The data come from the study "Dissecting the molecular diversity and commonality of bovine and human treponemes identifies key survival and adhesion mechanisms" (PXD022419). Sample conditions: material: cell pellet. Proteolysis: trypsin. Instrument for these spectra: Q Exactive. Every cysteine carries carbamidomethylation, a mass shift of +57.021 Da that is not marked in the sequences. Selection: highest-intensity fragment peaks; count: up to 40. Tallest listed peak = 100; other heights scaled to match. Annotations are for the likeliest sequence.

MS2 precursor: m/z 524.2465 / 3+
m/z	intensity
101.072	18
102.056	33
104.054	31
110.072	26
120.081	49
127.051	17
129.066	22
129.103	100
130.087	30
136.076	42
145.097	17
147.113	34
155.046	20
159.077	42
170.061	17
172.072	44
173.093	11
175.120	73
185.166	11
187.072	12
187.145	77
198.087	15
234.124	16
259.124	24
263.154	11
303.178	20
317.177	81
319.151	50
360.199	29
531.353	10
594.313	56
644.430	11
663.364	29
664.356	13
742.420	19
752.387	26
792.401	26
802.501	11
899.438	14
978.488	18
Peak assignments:
  102.056 immonium E
  110.072 immonium H
  120.081 immonium F
  155.046 b2-NH3
  172.072 b2
  175.120 y1
  303.178 y3
  360.199 y4
  594.313 y6
  752.387 y8
  899.438 y9
Ranking:
1. GNAEWNFSAPHGAGR, 99%
Elemental formula: C68H95N23O21
Calculated mass: 1569.7073 Da
Precursor error: +6.6 ppm
Matched intensity: 32%
Cleavages seen: 7 of 14
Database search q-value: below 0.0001
Precursor neutral mass: 1569.718 Da